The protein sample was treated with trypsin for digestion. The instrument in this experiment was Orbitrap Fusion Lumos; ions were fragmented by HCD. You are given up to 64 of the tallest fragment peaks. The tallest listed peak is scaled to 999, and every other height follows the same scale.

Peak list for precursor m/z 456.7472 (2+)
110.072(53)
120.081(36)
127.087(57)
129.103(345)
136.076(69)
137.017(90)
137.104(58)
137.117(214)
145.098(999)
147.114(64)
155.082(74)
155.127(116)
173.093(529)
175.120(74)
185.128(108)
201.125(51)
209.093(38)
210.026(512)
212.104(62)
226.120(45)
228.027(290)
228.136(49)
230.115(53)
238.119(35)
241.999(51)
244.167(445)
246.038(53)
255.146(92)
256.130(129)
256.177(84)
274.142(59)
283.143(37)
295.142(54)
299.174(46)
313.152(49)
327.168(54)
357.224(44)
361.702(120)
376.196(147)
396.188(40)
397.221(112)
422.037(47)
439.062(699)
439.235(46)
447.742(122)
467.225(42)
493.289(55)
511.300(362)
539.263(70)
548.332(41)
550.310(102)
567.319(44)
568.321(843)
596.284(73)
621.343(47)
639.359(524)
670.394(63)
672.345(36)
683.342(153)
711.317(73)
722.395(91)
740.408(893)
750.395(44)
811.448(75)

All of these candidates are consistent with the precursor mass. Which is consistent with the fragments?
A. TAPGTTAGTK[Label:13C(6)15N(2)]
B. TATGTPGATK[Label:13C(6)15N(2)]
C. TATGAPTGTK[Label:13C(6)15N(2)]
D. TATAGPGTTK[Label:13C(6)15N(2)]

D

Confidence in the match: almost certain
Fragment assignments: 155.127 y1+, 256.177 y2+, 357.224 y3+, 511.300 y5+, 568.321 y6+, 639.359 y7+, 740.408 y8+, 811.448 y9+, 173.093 b2+, 274.142 b3+, 137.117 y1-H2O+, 397.221 y4-NH3+, 493.289 y5-H2O+, 550.310 y6-H2O+, 621.343 y7-H2O+, 722.395 y8-H2O+, 361.702 y8-H2O++, 155.082 b2-H2O+, 256.130 b3-H2O+, 327.168 b4-H2O+, 145.098 a2+, 447.742 prec-H2O++, 212.104 int(GPG), 226.120 int(AGP), 230.115 int(TAG), 283.143 int(AGPG), 313.152 int(GPGT)